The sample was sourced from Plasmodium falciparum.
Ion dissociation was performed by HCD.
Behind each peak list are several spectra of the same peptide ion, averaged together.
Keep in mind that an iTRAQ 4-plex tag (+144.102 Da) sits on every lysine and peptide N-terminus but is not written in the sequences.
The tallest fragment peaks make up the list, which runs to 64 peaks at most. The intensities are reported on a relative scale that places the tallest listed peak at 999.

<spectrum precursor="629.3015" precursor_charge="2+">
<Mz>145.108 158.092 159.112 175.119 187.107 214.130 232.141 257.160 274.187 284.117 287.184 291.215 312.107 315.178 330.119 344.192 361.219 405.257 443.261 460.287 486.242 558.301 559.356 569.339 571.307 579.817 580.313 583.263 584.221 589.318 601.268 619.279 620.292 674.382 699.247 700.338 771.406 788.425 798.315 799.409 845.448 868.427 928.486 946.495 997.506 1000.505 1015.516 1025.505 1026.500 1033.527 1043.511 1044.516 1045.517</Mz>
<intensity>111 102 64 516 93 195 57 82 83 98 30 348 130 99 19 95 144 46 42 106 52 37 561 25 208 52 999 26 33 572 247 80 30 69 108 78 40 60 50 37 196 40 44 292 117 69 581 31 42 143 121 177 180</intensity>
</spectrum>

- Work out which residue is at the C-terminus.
  It is arginine (R).

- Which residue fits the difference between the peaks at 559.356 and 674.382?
  The spacing of 115.026 matches aspartate (D), whose residue mass is 115.027.

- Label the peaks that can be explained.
  145.11 (cleaved tag), 158.09 (y1-NH3), 159.11 (internal VS-CO), 175.12 (y1), 187.11 (internal VS), 257.16 (y2-NH3), 274.19 (y2), 312.11 (b1), 315.18 (b2-H3PO4), 344.19 (y3-NH3), 361.22 (y3), 443.26 (y4-NH3), 460.29 (y4), 486.24 (b4-H3PO4), 559.36 (y5), 580.31 (precursor-H3PO4++), 584.22 (b4), 601.27 (b5-H3PO4), 620.29 (precursor-H2O++), 674.38 (y6), 699.25 (b5), 700.34 (b6-H3PO4), 771.41 (y7-NH3), 788.43 (y7), 798.32 (b6), 799.41 (b7-H3PO4), 845.45 (y8), 928.49 (y9-H2O), 946.50 (y9)

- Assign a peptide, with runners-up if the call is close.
  S(ph)TGNDVVSVR - 90% or ST(ph)GNDVVSVR - 10%
The doubt is over which residue is modified.

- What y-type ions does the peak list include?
  y1, y2, y3, y4, y5, y6, y7, y8 and y9.

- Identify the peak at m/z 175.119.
  m/z 175.119 corresponds to y1, i.e. the last residue (R), charge 1+.

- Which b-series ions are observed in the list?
  b1, b4, b5 and b6.